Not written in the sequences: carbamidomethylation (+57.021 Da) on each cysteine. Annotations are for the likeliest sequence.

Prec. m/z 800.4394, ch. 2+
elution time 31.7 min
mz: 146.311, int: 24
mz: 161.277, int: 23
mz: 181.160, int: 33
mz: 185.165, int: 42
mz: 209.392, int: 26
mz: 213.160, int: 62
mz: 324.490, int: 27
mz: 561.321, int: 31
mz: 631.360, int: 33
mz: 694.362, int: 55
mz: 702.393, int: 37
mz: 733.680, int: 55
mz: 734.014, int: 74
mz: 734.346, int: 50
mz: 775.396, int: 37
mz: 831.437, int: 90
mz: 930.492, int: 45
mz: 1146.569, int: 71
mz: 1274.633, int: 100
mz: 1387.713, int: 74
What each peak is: y6 (631.360); y7 +A (702.393); y8 +E (831.437); y9 +V (930.492); y11 +DT (1146.569); y13 +GA (1274.633); y14 +L (1387.713); y14++ (694.362); b2 +LV (213.160); a2 (185.165)
Candidate peptides:
1) LVLGADTVEAAQGISR, 90%
Mods: none; Monoisotopic mass: 1598.8628 Da; Precursor mass error: +0.9 ppm; Bond coverage: 7 of 15; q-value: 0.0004; Source protein: SPBc2 prophage-derived glycosyltransferase SunS (sunS1, A0A0D8FWE2); Location: 248-263; Protein's organism: Ferrimicrobium acidiphilum; Termini: one end was not made by the enzyme; Order taken from the database: L1-V2, G4-A5, D6-T7, A11-R16

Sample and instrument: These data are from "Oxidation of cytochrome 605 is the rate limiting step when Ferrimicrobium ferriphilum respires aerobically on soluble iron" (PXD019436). Organism(s): Ferrimicrobium acidiphilum DSM 19497. Recorded for this sample: strain: DSM 19497; material: cells. Protease for the digest: trypsin. Note that the data were acquired on Orbitrap Fusion with HCD fragmentation.